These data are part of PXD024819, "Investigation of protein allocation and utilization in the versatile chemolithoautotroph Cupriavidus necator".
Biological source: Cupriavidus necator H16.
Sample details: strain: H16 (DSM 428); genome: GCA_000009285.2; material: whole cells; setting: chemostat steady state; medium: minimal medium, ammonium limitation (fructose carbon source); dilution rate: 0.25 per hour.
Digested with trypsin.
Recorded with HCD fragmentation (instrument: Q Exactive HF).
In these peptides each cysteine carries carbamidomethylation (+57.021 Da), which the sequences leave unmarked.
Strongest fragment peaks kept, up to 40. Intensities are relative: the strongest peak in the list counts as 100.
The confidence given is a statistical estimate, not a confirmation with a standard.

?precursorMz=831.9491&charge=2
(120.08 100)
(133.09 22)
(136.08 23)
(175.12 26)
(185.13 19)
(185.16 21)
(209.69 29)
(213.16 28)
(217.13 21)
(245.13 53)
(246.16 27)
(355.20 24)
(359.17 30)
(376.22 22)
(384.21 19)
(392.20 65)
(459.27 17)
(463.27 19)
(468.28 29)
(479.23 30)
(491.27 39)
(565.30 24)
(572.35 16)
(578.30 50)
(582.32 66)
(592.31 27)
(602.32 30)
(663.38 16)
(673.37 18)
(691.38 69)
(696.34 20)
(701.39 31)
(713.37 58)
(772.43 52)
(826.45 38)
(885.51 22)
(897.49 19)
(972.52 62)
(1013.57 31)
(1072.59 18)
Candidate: ISPFFVPGSIINMIAG [60%]; or something else [40%]
Marked peaks:
120.08: Imm-F
691.38: b6
582.32: int PGSIIN
392.20: int PFF
972.52: y10
491.27: int PFFV
359.17: int INM
479.23: int SPFF
468.28: int PGSII
592.31: b5
355.20: int PGSI
673.37: b6-H2O
663.38: a6